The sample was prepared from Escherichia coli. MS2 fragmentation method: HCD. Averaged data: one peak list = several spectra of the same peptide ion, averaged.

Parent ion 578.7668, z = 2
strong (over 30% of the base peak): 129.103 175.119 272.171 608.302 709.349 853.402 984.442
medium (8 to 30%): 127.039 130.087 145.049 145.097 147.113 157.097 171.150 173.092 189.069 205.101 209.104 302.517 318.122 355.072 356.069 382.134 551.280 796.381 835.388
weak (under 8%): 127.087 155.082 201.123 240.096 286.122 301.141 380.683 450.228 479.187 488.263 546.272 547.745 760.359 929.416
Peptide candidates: {"ATMGSTGTSSTR": 0.99}
Mods: none | Molecular formula: C43H77N15O20S | Calculated mass: 1155.5190 Da | Protein: Murein hydrolase activator NlpD (nlpD, P0ADA3) | Residues: 347-358 | Protein's organism: Escherichia coli | Order not fixed by the main ion series: A1-T2, S9-T11
Annotation: 175.12 -> y1, 450.23 -> y4, 551.28 -> y5, 608.30 -> y6, 709.35 -> y7, 796.38 -> y8, 853.40 -> y9, 984.44 -> y10, 173.09 -> b2, 835.39 -> y9-H2O, 155.08 -> b2-H2O, 286.12 -> b3-H2O, 145.10 -> a2, 189.07 -> int(MG)